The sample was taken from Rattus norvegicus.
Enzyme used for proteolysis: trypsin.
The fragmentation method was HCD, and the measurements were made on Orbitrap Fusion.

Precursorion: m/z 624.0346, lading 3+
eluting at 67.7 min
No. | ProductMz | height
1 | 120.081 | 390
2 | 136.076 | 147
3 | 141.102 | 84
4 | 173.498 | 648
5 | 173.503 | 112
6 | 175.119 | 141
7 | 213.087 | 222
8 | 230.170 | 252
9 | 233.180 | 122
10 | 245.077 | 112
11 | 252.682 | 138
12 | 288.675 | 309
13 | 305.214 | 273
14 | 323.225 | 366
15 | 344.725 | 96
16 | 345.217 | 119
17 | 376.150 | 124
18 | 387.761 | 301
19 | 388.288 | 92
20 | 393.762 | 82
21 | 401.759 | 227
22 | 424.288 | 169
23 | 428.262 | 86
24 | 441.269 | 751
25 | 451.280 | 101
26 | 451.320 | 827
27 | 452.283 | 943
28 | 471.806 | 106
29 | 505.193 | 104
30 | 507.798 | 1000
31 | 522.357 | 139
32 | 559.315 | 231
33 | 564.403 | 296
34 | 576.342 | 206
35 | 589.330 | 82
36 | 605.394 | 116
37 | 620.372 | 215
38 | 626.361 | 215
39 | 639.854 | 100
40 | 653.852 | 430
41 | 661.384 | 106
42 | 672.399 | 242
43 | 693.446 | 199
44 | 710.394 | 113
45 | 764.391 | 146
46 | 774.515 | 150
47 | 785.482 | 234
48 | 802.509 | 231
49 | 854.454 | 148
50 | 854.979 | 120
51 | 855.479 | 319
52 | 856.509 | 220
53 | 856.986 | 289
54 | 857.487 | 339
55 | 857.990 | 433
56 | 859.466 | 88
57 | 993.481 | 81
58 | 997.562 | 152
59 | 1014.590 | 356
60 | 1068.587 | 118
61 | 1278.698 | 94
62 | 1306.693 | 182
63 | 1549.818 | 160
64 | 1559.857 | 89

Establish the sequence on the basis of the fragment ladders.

The neutral mass of the precursor (m/z 624.0346, 3+) is 1869.082 Da.

y series, C-terminal residue first, counted from water plus a proton (19.018):
y1 451.320: +432.302 = K(+304.21)
y2 564.403: +113.083 = L/I
y3 693.446: +129.043 = E
y4 856.509: +163.063 = Y
y6 1068.587: +212.078 = maybe D + P; order not shown
Delta mass, final y ion to intact peptide (MH+): 801.50 = a gap (residues unknown)

The b-ion series, read from the N-terminus, with a start of 1.007 (one proton):
b2 576.342: +575.335 = maybe D + R, after taking off the terminal +304.21; order not shown
b4 802.509: +226.167 = possibly L/I + L/I
b6 1014.590: +212.081 = maybe D + P; order not shown
b8 1306.693: +292.103 = maybe E + Y; order not shown
End of the b ladder to MH+ - H2O: 545.39 = maybe K(+304.21) + L/I; order not shown

Reading, N- to C-terminus: <575.335><226.167><212.081>YELK[TMTpro] (unresolved stretches are given as masses). Each L may be isoleucine.

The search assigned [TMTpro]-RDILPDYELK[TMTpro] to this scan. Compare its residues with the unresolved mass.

Gap 575.335 -> [TMTpro]-RD (575.335)
Gap 226.167 -> IL (226.168)
Gap 212.081 -> PD (212.080)
The peptide's calculated mass is 1869.086 Da.

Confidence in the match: confident, 99%
Fragment assignments:
451.320  y1
564.403  y2
693.446  y3
856.509  y4
1068.587  y6
576.342  b2
288.675  b2^2
345.217  b3^2
802.509  b4
401.759  b4^2
1014.590  b6
507.798  b6^2
589.330  b7^2
1306.693  b8
653.852  b8^2
710.394  b9^2
559.315  b2-NH3
672.399  b3-NH3
785.482  b4-NH3
997.562  b6-NH3
774.515  a4
1278.698  a8
376.150  internal PDY
505.193  internal PDYE
136.076  imm. Y
305.214  tag ion